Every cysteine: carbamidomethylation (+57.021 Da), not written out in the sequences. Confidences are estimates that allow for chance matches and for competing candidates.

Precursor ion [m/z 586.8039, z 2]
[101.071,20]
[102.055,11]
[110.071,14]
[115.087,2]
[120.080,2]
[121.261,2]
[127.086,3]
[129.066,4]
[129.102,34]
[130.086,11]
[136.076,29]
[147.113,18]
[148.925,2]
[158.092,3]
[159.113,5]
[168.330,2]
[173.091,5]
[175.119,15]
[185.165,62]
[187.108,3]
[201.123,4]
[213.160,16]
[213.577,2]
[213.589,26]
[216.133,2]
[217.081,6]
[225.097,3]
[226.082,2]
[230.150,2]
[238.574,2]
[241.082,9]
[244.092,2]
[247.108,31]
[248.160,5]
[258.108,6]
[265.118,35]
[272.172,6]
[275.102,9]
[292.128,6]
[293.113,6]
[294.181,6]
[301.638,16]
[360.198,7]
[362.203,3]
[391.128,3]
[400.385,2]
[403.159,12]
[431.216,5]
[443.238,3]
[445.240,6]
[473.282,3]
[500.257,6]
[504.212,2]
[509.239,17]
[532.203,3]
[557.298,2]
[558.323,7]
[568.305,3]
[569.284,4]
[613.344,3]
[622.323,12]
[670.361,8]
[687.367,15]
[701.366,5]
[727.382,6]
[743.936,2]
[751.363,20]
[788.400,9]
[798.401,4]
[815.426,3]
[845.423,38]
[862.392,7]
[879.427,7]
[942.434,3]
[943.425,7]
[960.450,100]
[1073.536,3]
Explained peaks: {"imm Q": 101.071, "y1-NH3": 158.092, "y1": 175.119, "a2": 185.165, "b2": 213.160, "y3": 360.198, "y4": 473.282, "y6": 701.366, "y7": 788.400, "y8": 845.423, "y9-H2O": 942.434, "y9-NH3": 943.425, "y9": 960.450, "y10": 1073.536}
Ranked matches:
* VIDGSNNIGQR 0.99
Formula: C47H81N17O18 | Precursor mass error: -1.1 ppm | Explained intensity: 37% | Cleavages seen: 8 of 10 | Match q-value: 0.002 | Cleavage: one end was not made by the enzyme | Order not fixed by the main ion series: G9-Q10

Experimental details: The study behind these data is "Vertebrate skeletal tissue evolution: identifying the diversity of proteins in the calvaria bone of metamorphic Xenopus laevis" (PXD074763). The sample was taken from Xenopus laevis. The sample was digested using trypsin. Acquired on Q Exactive HF-X. The peak lists were processed by MaxQuant, which moves fragments of known charge to their 1+ m/z.